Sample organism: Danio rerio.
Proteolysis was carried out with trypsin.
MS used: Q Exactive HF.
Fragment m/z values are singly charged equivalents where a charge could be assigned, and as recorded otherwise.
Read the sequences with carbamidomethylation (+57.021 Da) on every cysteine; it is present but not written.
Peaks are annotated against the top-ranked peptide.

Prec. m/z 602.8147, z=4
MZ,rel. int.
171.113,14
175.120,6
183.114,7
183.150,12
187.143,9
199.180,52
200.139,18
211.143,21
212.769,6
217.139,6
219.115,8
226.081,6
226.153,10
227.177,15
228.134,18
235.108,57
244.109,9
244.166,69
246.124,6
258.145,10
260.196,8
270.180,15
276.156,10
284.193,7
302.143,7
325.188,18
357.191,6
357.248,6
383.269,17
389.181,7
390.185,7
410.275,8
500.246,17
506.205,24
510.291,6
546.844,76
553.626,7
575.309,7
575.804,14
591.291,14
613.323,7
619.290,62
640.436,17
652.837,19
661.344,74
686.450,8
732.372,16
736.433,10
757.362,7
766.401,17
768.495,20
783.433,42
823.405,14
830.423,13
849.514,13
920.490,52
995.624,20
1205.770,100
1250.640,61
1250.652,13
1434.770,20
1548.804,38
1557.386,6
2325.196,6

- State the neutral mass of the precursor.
  The expression (m/z − 1.00728) × 4 evaluates to 2407.230 Da.

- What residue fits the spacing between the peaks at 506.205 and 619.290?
  Between the peaks lies a gap of 113.085, matching leucine or isoleucine (L/I), for which the residue mass is 113.084.

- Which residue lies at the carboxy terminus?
  Lysine, i.e. K.

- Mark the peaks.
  {"y(2)": 276.156, "y(4)": 500.246, "y(5)": 613.323, "y(7)": 783.433, "y(8)": 920.490, "y(10)^2": 575.309, "y(11)": 1250.652, "y(12)^2": 661.344, "y(13)": 1434.770, "y(14)": 1548.804, "b(4)": 506.205, "b(5)": 619.290, "b(6)": 732.372, "y(2)-H2O": 258.145, "y(7)-NH3": 766.401, "y(12)-NH3^2": 652.837, "y(15)-NH3^2": 830.423, "a(2)": 235.108, "a(5)": 591.291, "internal WGL": 357.191}

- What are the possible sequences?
  N[Deamidated]FWGLIQNLATTQHGLLSHEK (90%)